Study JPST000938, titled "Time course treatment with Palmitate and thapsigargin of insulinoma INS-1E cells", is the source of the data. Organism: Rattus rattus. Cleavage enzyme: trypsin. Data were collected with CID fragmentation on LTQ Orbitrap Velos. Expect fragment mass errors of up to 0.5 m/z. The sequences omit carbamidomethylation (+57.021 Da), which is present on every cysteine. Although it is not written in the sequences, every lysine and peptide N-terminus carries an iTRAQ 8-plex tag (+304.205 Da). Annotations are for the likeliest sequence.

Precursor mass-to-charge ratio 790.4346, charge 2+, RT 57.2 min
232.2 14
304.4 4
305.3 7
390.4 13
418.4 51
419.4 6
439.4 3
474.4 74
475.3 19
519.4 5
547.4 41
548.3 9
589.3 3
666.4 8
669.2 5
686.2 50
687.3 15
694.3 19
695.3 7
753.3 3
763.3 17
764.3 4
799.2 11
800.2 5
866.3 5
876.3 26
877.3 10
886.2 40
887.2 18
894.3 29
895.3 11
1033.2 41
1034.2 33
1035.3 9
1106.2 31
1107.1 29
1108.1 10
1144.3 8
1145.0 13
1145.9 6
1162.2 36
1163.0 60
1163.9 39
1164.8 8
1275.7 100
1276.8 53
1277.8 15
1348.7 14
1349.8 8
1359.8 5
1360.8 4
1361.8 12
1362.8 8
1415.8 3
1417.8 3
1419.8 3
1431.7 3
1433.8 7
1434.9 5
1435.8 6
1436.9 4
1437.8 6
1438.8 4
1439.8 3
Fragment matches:
232.2: y2 +GR
474.4: y4 +LE
589.3: y5 +D
686.2: y6 +P
799.2: y7 +L
886.2: y8 +S
1033.2: y9 +F
1162.2: y10 +E
418.4: b1 +I
547.4: b2 +E
694.3: b3 +F
894.3: b5 +SL
1348.7: b9
669.2: y6-NH3
763.3: b4-H2O
876.3: b5-H2O
390.4: a1
519.4: a2
666.4: a3
753.3: a4
866.3: a5
419.4: b1+i
475.3: y4+i
548.3: b2+i
687.3: y6+i
695.3: b3+i
764.3: b4-H2O+i
800.2: y7+i
877.3: b5-H2O+i
887.2: y8+i
895.3: b5+i
1034.2: y9+i
1349.8: b9+i
Possible sequences: {"IEFSLPDLEGR": "very strong"}
Modified residues: only the fixed ones | Precursor error: -0.9 ppm | Explained intensity: 58% | Backbone bonds with an ion: 8 of 10 | From protein: 26S proteasome regulatory subunit 7 (Psmc2, Q63347) | Residues: 341-351 | Observed mass: 1578.855 Da